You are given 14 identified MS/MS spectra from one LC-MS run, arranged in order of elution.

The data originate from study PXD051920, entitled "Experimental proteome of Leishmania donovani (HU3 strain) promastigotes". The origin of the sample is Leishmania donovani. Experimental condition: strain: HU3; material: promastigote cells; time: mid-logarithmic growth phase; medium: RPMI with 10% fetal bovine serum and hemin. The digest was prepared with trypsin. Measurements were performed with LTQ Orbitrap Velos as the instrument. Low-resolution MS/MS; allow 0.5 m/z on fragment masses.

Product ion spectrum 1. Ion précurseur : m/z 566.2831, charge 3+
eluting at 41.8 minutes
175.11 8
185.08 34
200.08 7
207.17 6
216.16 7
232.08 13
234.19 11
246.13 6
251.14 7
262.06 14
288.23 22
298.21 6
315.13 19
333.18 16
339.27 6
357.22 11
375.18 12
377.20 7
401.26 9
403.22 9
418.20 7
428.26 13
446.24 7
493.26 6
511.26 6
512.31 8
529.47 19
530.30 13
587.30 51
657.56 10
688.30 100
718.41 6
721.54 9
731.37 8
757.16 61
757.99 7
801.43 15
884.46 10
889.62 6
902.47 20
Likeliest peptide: ALAQQQSALNSAHDDK (prob. 0.90)
Theoretical neutral mass: 1695.8176 Da
Protein: ATP synthase, Delta/Epsilon chain, beta-sandwich domain family protein (CGC20_6030, A0A3S5H7P0)
Peak assignments:
- 262.06: y_2
- 377.20: y_3
- 529.47: y_10^2+
- 657.56: y_12^2+
- 721.54: y_13^2+
- 757.16: y_14^2+
- 185.08: b_2
- 512.31: b_5
- 718.41: b_14^2+

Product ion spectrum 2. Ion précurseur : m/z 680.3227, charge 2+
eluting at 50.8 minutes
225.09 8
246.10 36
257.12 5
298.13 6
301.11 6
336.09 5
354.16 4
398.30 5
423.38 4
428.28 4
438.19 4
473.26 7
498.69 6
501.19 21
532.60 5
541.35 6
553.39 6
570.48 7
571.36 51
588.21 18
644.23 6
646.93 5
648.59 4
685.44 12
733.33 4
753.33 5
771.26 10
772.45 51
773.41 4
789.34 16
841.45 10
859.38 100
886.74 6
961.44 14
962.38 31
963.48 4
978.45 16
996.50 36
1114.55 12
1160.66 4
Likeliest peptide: [+42.0106]-SAYHSSNPVEAR (prob. 0.99)
Theoretical neutral mass: 1358.6215 Da
Peak assignments:
- 246.10: y_2
- 571.36: y_5
- 685.44: y_6
- 772.45: y_7
- 859.38: y_8
- 996.50: y_9
- 498.69: y_9^2+
- 501.19: b_4
- 588.21: b_5
- 789.34: b_7
- 1114.55: b_10
- 553.39: y_5-H2O
- 841.45: y_8-H2O
- 978.45: y_9-H2O
- 771.26: b_7-H2O
- 336.09: a_3
- 473.26: a_4
- 773.41: y_7 isotope

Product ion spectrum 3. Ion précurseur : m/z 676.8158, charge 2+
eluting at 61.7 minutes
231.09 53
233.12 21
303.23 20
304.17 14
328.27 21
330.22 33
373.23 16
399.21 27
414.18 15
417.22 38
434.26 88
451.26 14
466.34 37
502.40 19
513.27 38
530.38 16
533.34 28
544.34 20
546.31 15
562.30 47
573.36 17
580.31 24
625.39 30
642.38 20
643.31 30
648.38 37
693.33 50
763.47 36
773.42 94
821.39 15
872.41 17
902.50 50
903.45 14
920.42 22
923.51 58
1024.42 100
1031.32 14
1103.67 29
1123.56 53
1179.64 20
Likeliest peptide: YSAEELPQGC[+57.0215]AK (prob. 0.90)
Theoretical neutral mass: 1351.6078 Da
Peak assignments:
- 773.42: y_7
- 902.50: y_8
- 1031.32: y_9
- 451.26: b_4
- 580.31: b_5
- 693.33: b_6
- 417.22: y_4-H2O
- 546.31: y_5-NH3
- 642.38: y_6-H2O
- 643.31: y_6-NH3
- 233.12: b_2-H2O
- 562.30: b_5-H2O
- 903.45: y_8 isotope

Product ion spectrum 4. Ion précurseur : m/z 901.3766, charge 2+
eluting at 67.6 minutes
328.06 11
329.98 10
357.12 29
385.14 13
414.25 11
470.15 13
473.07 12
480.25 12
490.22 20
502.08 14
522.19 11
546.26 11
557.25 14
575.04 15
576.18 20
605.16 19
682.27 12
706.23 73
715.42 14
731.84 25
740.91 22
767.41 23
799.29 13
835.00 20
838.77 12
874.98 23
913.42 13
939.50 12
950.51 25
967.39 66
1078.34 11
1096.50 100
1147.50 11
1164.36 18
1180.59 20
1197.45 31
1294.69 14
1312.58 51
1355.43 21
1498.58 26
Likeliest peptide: VDTNAHEEAETDGEGDL (prob. 0.90)
Theoretical neutral mass: 1800.7286 Da
Peak assignments:
- 490.22: y_5
- 605.16: y_6
- 706.23: y_7
- 1164.36: y_11
- 767.41: b_7
- 967.39: b_9
- 1096.50: b_10
- 1197.45: b_11
- 1312.58: b_12
- 1498.58: b_14
- 950.51: b_9-NH3
- 1078.34: b_10-H2O
- 1180.59: b_11-NH3
- 473.07: a_5 or y_5-NH3

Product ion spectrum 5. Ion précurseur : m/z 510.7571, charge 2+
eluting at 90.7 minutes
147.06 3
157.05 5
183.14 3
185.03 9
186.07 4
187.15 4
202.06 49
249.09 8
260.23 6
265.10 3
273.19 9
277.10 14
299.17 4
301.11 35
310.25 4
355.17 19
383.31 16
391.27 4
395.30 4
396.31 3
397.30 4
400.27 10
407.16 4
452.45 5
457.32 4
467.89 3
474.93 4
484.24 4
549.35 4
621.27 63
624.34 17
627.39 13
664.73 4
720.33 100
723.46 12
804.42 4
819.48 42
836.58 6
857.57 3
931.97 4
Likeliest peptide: SNVVDDMIK (prob. 0.99)
Theoretical neutral mass: 1019.4957 Da
Peak assignments:
- 147.06: y_1
- 260.23: y_2
- 391.27: y_3
- 621.27: y_5
- 720.33: y_6
- 819.48: y_7
- 202.06: b_2
- 301.11: b_3
- 400.27: b_4
- 185.03: b_2-NH3
- 383.31: b_4-NH3
- 273.19: a_3

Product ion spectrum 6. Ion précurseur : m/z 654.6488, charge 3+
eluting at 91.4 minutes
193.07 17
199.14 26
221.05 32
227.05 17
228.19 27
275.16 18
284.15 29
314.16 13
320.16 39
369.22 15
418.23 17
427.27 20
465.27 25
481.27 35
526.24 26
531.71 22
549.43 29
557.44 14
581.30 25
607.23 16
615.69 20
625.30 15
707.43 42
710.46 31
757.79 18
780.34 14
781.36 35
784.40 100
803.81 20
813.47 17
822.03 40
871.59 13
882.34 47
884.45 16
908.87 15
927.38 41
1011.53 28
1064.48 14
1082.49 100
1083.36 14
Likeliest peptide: GYVQTGDYC[+57.0215]VVIHADHK (prob. 0.99)
Theoretical neutral mass: 1960.9101 Da
Peak assignments:
- 284.15: y_2
- 607.23: y_5
- 707.43: y_12^2+
- 757.79: y_13^2+
- 822.03: y_14^2+
- 871.59: y_15^2+
- 581.30: y_15^3+
- 221.05: b_2
- 320.16: b_3
- 549.43: b_5
- 884.45: b_8
- 908.87: b_16^2+
- 193.07: a_2

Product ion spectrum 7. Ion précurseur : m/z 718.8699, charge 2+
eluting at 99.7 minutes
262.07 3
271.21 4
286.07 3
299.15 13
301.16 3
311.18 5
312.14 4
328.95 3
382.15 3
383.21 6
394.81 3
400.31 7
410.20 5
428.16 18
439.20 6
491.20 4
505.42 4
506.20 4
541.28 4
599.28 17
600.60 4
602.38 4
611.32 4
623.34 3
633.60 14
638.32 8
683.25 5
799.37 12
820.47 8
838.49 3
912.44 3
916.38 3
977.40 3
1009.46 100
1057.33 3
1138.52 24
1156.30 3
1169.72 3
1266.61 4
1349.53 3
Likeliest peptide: GAAVEPLTVC[+57.0215]TYR (prob. 0.99)
Theoretical neutral mass: 1435.7129 Da
Protein: ADP/ATP translocase (CGC20_38415, A0A504XXU9)
Peak assignments:
- 439.20: y_3
- 599.28: y_4
- 799.37: y_6
- 912.44: y_7
- 1009.46: y_8
- 505.42: y_8^2+
- 1138.52: y_9
- 299.15: b_4
- 428.16: b_5
- 638.32: b_7
- 838.49: b_9
- 410.20: b_5-H2O
- 820.47: b_9-H2O
- 271.21: a_4

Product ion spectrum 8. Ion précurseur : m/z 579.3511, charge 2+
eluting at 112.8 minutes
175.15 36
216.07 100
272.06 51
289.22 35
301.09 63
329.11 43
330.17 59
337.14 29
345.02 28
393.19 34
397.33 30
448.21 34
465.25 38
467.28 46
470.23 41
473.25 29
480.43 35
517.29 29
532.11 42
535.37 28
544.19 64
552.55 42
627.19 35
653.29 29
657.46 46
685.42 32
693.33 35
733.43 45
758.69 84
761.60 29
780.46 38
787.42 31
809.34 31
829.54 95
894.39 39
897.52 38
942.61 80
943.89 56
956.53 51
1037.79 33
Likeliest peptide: SQLATIALAAAK (prob. 0.99)
Theoretical neutral mass: 1156.6816 Da
Peak assignments:
- 289.22: y_3
- 544.19: y_6
- 657.46: y_7
- 758.69: y_8
- 829.54: y_9
- 942.61: y_10
- 216.07: b_2
- 329.11: b_3
- 685.42: b_7
- 780.46: b_8-H2O
- 301.09: a_3
- 473.25: y_5 or a_5

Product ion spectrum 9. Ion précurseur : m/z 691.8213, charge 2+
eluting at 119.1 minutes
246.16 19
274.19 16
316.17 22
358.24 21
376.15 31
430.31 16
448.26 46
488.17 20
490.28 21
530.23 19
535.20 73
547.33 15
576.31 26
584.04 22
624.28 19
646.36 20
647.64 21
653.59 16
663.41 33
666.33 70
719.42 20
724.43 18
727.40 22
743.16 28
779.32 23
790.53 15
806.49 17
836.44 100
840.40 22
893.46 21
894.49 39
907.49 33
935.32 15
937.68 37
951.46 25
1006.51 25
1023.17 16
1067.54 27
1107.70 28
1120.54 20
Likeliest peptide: SEVC[+57.0215]AGLMSC[+57.0215]LR (prob. 0.99)
Theoretical neutral mass: 1381.6152 Da
Peak assignments:
- 448.26: y_3
- 535.20: y_4
- 666.33: y_5
- 779.32: y_6
- 836.44: y_7
- 907.49: y_8
- 1067.54: y_9
- 584.04: y_10^2+
- 316.17: b_3
- 547.33: b_5
- 935.32: b_9
- 430.31: y_3-H2O
- 530.23: b_5-NH3
- 576.31: a_6

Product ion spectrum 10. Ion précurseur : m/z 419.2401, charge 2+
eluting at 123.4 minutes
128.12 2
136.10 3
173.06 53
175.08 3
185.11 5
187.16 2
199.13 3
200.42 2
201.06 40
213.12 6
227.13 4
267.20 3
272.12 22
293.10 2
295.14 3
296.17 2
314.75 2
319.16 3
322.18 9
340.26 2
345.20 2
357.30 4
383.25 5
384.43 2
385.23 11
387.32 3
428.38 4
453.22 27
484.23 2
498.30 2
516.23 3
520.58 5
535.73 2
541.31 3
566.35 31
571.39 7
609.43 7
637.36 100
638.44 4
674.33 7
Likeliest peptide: SLALMFR (prob. 0.99)
Theoretical neutral mass: 836.4578 Da
Peak assignments:
- 175.08: y_1
- 322.18: y_2
- 453.22: y_3
- 566.35: y_4
- 637.36: y_5
- 319.16: y_5^2+
- 201.06: b_2
- 272.12: b_3
- 385.23: b_4
- 516.23: b_5
- 498.30: b_5-H2O
- 173.06: a_2
- 638.44: y_5 isotope

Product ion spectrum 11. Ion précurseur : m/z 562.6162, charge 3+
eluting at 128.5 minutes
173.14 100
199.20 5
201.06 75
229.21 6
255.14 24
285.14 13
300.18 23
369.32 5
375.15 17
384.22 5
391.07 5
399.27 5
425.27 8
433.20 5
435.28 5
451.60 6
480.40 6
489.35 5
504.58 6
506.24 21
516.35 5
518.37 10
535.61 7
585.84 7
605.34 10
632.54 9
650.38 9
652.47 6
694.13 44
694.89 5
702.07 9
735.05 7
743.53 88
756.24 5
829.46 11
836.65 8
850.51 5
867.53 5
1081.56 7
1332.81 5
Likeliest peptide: SLVSEGMDEEAILHR (prob. 0.99)
Theoretical neutral mass: 1684.8090 Da
Protein: Calpain cysteine protease family protein (CGC20_3980, A0A504WXZ6)
Peak assignments:
- 425.27: y_3
- 867.53: y_7
- 585.84: y_10^2+
- 391.07: y_10^3+
- 650.38: y_11^2+
- 694.13: y_12^2+
- 743.53: y_13^2+
- 201.06: b_2
- 300.18: b_3
- 516.35: b_5
- 756.24: b_14^2+
- 850.51: y_7-NH3
- 369.32: b_4-H2O
- 173.14: a_2

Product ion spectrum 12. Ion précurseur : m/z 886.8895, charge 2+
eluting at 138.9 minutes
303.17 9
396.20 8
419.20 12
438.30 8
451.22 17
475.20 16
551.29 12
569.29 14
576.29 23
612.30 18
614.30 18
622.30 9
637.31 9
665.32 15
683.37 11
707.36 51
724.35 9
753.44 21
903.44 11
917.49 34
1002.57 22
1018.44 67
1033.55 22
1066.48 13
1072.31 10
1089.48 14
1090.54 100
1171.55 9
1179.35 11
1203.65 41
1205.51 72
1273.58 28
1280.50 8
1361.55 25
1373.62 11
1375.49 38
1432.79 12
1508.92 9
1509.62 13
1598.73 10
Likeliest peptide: TYFGVDGYYMTGDGAR (prob. 0.99)
Theoretical neutral mass: 1771.7512 Da
Peak assignments:
- 303.17: y_3
- 475.20: y_5
- 576.29: y_6
- 707.36: y_7
- 1033.55: y_9
- 1090.54: y_10
- 1205.51: y_11
- 1361.55: y_13
- 683.37: b_6
- 903.44: b_8
- 1066.48: b_9
- 1598.73: b_15
- 451.22: b_4-H2O
- 551.29: b_5-NH3
- 665.32: b_6-H2O
- 1280.50: b_11-H2O
- 1509.62: b_14-H2O

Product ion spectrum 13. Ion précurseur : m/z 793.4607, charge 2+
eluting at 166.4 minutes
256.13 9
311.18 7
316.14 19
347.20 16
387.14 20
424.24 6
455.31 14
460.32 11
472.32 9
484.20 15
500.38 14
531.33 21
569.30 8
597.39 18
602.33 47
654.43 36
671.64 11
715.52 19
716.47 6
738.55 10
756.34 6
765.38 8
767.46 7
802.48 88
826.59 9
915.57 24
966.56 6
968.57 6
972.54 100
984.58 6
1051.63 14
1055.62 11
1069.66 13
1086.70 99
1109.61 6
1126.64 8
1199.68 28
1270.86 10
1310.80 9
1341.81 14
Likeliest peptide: MLAALNGISLAALAEK (prob. 0.99)
Theoretical neutral mass: 1584.8909 Da
Peak assignments:
- 347.20: y_3
- 460.32: y_4
- 531.33: y_5
- 602.33: y_6
- 715.52: y_7
- 802.48: y_8
- 915.57: y_9
- 972.54: y_10
- 1086.70: y_11
- 1199.68: y_12
- 1270.86: y_13
- 1341.81: y_14
- 671.64: y_14^2+
- 316.14: b_3
- 387.14: b_4
- 500.38: b_5
- 984.58: b_10
- 1055.62: b_11
- 1126.64: b_12
- 1310.80: b_14
- 1069.66: y_11-NH3
- 597.39: b_6-NH3
- 654.43: b_7-NH3
- 767.46: b_8-NH3
- 966.56: b_10-H2O
- 1109.61: b_12-NH3
- 472.32: a_5
- 716.47: y_7 isotope

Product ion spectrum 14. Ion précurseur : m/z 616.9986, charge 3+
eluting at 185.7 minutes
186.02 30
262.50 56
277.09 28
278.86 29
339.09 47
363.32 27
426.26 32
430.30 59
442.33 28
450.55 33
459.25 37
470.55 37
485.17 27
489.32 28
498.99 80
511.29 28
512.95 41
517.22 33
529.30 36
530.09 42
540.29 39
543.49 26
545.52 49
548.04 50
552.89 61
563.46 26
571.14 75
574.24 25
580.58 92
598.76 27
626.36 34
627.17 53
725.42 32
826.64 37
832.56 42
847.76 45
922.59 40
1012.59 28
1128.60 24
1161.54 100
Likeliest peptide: VRSAPDEPSGPTRPVAGR (prob. 0.90)
Theoretical neutral mass: 1847.9602 Da
Peak assignments:
- 548.04: y_11^2+
- 511.29: b_5
- 626.36: b_6
- 470.55: b_9^2+
- 498.99: b_10^2+
- 540.29: b_16^3+